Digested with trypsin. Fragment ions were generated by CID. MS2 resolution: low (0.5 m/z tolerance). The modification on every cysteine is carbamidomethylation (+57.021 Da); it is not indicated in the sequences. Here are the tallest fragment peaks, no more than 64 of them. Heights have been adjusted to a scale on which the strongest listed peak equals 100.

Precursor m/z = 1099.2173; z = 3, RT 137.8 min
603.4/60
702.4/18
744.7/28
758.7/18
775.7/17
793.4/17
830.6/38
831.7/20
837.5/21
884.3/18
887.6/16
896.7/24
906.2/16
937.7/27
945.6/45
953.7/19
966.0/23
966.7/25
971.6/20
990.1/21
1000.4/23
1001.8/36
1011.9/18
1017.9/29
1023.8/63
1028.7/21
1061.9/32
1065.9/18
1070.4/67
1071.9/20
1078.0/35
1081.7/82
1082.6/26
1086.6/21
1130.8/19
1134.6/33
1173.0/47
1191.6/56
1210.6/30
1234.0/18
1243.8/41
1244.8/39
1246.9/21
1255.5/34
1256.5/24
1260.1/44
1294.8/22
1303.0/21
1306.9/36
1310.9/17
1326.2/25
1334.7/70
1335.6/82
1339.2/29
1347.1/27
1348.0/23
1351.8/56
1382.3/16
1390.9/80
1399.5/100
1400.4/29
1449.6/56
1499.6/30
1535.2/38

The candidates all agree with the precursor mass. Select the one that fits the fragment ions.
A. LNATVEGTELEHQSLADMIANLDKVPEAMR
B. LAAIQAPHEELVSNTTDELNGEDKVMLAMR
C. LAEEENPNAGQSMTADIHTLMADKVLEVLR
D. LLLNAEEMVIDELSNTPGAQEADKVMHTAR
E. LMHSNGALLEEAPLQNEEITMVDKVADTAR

Pick A, LNATVEGTELEHQSLADMIANLDKVPEAMR.

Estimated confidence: confident
Assignments: 603.4 y5, 702.4 y6, 744.7 y13 2+, 830.6 y7, 831.7 y7 isotope, 937.7 y17 2+, 945.6 y8, 1001.8 y18 2+, 1023.8 y28 3+, 1028.7 b10, 1070.4 y19 2+, 1134.6 y20 2+, 1191.6 y21 2+, 1234.0 b23 2+, 1243.8 y11, 1244.8 y11 isotope, 1246.9 y22-H2O 2+, 1255.5 y22 2+, 1294.8 b12, 1334.7 y24 2+, 1399.5 y25 2+, 1499.6 y27 2+, 1535.2 y28 2+